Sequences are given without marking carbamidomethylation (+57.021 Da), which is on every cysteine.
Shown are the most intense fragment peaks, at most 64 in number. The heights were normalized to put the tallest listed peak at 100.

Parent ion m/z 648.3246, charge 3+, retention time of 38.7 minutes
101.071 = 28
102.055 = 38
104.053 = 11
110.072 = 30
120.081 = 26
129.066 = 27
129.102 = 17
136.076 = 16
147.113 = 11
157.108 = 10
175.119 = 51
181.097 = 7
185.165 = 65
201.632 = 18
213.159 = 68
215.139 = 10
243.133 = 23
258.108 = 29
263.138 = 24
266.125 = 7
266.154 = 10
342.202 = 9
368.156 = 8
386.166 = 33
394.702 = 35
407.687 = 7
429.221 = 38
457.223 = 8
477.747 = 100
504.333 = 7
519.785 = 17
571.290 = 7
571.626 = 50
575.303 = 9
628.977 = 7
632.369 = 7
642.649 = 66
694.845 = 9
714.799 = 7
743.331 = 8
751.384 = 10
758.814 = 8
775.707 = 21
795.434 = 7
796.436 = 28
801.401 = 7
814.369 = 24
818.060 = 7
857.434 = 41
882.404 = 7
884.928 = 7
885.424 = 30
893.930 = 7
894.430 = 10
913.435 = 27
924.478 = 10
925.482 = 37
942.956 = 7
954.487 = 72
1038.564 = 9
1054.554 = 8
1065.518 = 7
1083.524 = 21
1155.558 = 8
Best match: RQEEEAAVLEAGEEARR
Est. probability: 99%
Mods: none; Matched intensity: 29%; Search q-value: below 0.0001; Species: Mus musculus; Observed mass: 1941.952 Da; Order not shown by the fragments: Q2-A6, L9-E10, A11-E13, A15-R16
Assigned peaks: 101.071 = imm(Q), 102.055 = imm(E), 157.108 = y1-H2O+, 175.119 = y1+, 201.632 = y3++, 266.154 = y4++, 342.202 = int(VLE), 394.702 = y7++, 407.687 = b7++, 457.223 = b8++, 642.649 = prec-NH3+++, 743.331 = b6+, 814.369 = b7+, 884.928 = b16++, 885.424 = y16-NH3++, 893.930 = y16++, 894.430 = y16++ iso1, 913.435 = b8+, 1155.558 = b10+
Likely interfering peptide: GAELEYESLKR (2+), giving 129.066 = b2+, 258.108 = b3+, 632.369 = y5+, 795.434 = y6+, 924.478 = y7+

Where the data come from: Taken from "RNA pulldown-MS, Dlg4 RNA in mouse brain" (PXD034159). The specimen is from Mus musculus. Experimental condition: material: brain lysate; extract: RNA pulldown eluate (biotin elution). enzyme=trypsin. Instrument used: Q Exactive HF.